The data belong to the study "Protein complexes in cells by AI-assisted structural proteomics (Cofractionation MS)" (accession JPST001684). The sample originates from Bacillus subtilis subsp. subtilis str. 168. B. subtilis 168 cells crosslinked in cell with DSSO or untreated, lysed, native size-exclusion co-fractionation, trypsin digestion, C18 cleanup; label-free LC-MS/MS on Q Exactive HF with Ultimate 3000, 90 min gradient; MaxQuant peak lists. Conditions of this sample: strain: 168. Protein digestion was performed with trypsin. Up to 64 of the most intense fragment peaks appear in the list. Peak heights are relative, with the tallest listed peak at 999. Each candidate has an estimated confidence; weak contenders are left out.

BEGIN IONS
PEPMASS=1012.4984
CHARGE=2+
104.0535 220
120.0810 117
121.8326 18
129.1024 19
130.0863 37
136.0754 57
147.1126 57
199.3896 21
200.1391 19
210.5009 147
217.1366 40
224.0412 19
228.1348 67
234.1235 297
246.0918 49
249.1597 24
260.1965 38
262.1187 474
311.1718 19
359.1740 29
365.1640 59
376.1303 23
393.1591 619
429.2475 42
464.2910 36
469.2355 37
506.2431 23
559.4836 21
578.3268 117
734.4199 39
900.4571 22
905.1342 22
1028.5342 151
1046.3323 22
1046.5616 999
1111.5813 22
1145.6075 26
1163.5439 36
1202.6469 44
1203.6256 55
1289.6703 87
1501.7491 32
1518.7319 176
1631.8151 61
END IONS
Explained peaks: 147.1126 -> y1 +K, 260.1965 -> y2 +L, 464.2910 -> y4 +GF, 578.3268 -> y5 +N, 734.4199 -> y7 +GV, 1046.5616 -> y10 +PTN, 1202.6469 -> y12 +GV, 1289.6703 -> y13 +S, 262.1187 -> b2 +NF, 393.1591 -> b3 +M, 506.2431 -> b4 +I, 129.1024 -> y1-H2O, 130.0863 -> y1-NH3, 376.1303 -> b3-NH3, 234.1235 -> a2, 365.1640 -> a3, 200.1391 -> internal IN-CO, 228.1348 -> internal IN, 359.1740 -> internal MIN, 104.0535 -> immonium M, 120.0810 -> immonium F
Candidates:
  NFMINDSGVPTNGVNGFLK, probability 99%
Modified residues: none | Explained intensity: 75% | Backbone bonds with an ion: 11 of 18 | Source protein: 5'-3' exonuclease (ypcP, P54161) | Protein positions: 27-45 | Protein's organism: Bacillus subtilis | Observed mass: 2022.982 Da